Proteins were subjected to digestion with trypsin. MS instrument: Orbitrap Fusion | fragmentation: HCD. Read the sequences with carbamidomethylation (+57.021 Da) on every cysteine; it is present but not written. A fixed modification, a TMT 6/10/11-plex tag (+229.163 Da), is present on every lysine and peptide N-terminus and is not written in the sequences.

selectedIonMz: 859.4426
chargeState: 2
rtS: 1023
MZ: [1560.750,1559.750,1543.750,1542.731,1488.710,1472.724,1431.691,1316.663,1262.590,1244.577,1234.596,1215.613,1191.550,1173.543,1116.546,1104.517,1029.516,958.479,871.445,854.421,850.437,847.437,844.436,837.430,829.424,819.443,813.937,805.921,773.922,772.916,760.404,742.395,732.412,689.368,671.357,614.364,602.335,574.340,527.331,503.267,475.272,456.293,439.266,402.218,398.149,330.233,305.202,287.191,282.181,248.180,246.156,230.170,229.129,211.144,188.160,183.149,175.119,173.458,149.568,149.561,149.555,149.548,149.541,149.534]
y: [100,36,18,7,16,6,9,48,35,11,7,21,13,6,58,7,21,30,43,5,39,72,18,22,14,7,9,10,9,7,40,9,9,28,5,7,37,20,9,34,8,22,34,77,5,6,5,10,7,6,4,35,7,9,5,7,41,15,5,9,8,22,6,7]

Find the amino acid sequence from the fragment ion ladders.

Precursor (2+) at m/z 859.4426: neutral mass 1716.871 Da.

y series, C-terminal residue first, counted from water plus a proton (19.018):
y1 175.119: +156.101 = R
y2 246.156: +71.037 = A
y4 456.293: +210.137 = a mass that would fit L/I + P
y5 527.331: +71.038 = A
y6 614.364: +87.033 = S
y8 871.445: +257.081 = a mass that would fit C(+57.02) + P
y9 958.479: +87.034 = S
y10 1029.516: +71.037 = A
y11 1116.546: +87.030 = S
y12 1215.613: +99.067 = V
y13 1316.663: +101.050 = T
y14 1431.691: +115.028 = D
Beyond the last y ion, up to the whole peptide (MH+): 286.19 = G with the terminal +229.16

From a start of one proton (1.007), the b ions read from the N-terminal end:
b1 287.191: +286.184 = G with the terminal +229.16
b2 402.218: +115.027 = D
b3 503.267: +101.049 = T
b4 602.335: +99.068 = V
b5 689.368: +87.033 = S
b6 760.404: +71.036 = A
b7 847.437: +87.033 = S
b9 1104.517: +257.080 = a mass that would fit C(+57.02) + P
b10 1191.550: +87.033 = S
b11 1262.590: +71.040 = A
b13 1472.724: +210.134 = a mass that would fit L/I + P
b14 1543.750: +71.026 = A
From the last b ion up to MH+ less water: 156.12 = R

Partial sequence: GDTVSAS(257.080 Da)SA(210.134 Da)AR.

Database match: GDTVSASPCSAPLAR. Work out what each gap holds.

257.080 Da is PC[Carbamidomethyl], whose residues add up to 257.083.
210.134 Da is PL, whose residues add up to 210.137.
Peptide mass: 1716.867 Da (calculated).

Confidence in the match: 99%
What each peak is:
- y1, 175.12
- y2, 246.16
- y4, 456.29
- y5, 527.33
- y6, 614.36
- y8, 871.45
- y9, 958.48
- y10, 1029.52
- y11, 1116.55
- y12, 1215.61
- y13, 1316.66
- y14, 1431.69
- b1, 287.19
- b2, 402.22
- b3, 503.27
- b4, 602.34
- b5, 689.37
- b6, 760.40
- b7, 847.44
- b9, 1104.52
- b10, 1191.55
- b11, 1262.59
- b13, 1472.72
- b14, 1543.75
- y2-NH3, 229.13
- y4-NH3, 439.27
- y8-NH3, 854.42
- b5-H2O, 671.36
- b6-H2O, 742.40
- b7-H2O, 829.42
- b10-H2O, 1173.54
- b11-H2O, 1244.58
- a3, 475.27
- a4, 574.34
- a6, 732.41
- a7, 819.44
- a11, 1234.60
- parent-H2O++, 850.44
- int. PL-CO, 183.15
- int. PL, 211.14
- int. APL, 282.18
- whole tag, 230.17